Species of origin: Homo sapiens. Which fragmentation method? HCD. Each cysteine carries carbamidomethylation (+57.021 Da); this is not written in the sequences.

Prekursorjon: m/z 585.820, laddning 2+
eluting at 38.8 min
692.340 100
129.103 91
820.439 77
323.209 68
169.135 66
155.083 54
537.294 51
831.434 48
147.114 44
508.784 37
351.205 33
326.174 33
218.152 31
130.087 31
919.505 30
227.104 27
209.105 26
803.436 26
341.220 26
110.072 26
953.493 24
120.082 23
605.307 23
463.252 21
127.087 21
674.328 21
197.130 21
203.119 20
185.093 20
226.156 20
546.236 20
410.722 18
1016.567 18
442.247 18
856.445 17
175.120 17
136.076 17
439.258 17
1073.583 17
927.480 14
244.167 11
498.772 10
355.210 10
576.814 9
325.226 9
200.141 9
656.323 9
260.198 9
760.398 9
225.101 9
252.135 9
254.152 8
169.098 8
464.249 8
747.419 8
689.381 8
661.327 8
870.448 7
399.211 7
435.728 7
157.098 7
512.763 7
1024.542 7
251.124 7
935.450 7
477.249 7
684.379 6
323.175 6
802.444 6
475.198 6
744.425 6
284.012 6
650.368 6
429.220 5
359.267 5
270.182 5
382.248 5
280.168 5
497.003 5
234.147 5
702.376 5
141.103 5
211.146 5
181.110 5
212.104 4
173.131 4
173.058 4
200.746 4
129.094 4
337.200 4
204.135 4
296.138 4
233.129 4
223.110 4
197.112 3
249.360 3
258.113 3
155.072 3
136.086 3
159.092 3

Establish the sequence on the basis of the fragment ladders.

Precursor m/z 585.820, charge 2+, neutral mass 1169.625 Da.

y series (read from the C-terminus; start 19.018, water plus a proton):
y1 147.114: +128.096 = K
y2 218.152: +71.038 = A
y3 355.210: +137.058 = H
y4 442.247: +87.037 = S
y5 605.307: +163.060 = Y
y6 692.340: +87.033 = S
y7 820.439: +128.099 = K
y8 919.505: +99.066 = V
y9 1016.567: +97.062 = P
y10 1073.583: +57.016 = G
MH+ - last y ion: 97.05 = P

Take a proton (1.007) as the start and read the b series from the N-terminus:
b2 155.083: +154.076 = a gap, perhaps G + P
b3 252.135: +97.052 = P
b4 351.205: +99.070 = V
b 953.493: +602.288 = a gap of unknown composition
b 1024.542: +71.049 = A
Last b ion to MH+ minus water: 128.08 = K

The peptide that matches is PGPVKSYSHAK, with a calculated mass of 1169.619 Da.

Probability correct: 99%
Assignments: 110.072 -> Imm-H; 127.087 -> a2; 129.103 -> y1-H2O; 130.087 -> y1-NH3; 136.076 -> Imm-Y; 147.114 -> y1; 155.083 -> b2; 169.135 -> int PV-CO; 181.110 -> int HA-CO; 197.130 -> int PV; 200.141 -> y2-H2O; 209.105 -> int HA; 218.152 -> y2; 225.101 -> int SH; 252.135 -> b3; 254.152 -> int GPV; 296.138 -> int SHA; 323.209 -> a4; 325.226 -> int PVK; 337.200 -> y3-H2O; 351.205 -> b4; 355.210 -> y3; 382.248 -> int GPVK; 410.722 -> y7^2; 442.247 -> y4; 475.198 -> int SYSH; 477.249 -> b9^2; 508.784 -> y9^2; 512.763 -> b10^2; 537.294 -> y10^2; 576.814 -> parent-H2O^2; 605.307 -> y5; 674.328 -> y6-H2O; 692.340 -> y6; 820.439 -> y7; 919.505 -> y8; 953.493 -> b9; 1016.567 -> y9; 1024.542 -> b10; 1073.583 -> y10